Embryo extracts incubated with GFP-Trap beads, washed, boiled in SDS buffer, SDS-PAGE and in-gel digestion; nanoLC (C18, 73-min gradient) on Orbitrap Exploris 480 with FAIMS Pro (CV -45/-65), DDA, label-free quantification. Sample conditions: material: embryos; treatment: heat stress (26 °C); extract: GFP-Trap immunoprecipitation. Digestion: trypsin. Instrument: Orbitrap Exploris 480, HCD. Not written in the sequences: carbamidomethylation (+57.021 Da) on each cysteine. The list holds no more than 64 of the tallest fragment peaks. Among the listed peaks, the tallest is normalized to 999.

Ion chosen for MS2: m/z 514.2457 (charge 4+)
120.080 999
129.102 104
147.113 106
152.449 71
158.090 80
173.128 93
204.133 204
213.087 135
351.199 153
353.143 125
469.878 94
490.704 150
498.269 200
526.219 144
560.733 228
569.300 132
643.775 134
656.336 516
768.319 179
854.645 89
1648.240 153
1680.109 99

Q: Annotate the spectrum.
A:
y1 +K: 147.113
y2 +G: 204.133
y3 +F: 351.199
y4 +F: 498.269
y5 +A: 569.300
y6 +S: 656.336
b7: 768.319
b9^2 +PD: 490.704
b10^2 +A: 526.219
y1-H2O: 129.102
b11-H2O^2: 560.733
internal PD: 213.087
Imm-F: 120.080

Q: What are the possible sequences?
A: KHADDSNPDASFLSAFFGK
How sure: 0.99
Other contenders: none close

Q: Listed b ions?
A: b7, b9 and b10.

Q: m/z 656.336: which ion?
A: m/z 656.336 is y6: the last 6 residues (SAFFGK), charge 1+.

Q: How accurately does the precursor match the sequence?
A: Referenced to the computed m/z of 514.2458, the error is -0.2 ppm.

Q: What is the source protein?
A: Laminin-like protein epi-1 (epi-1, Q21313), residues 3181 to 3199; number of other genes with the same peptide: 1.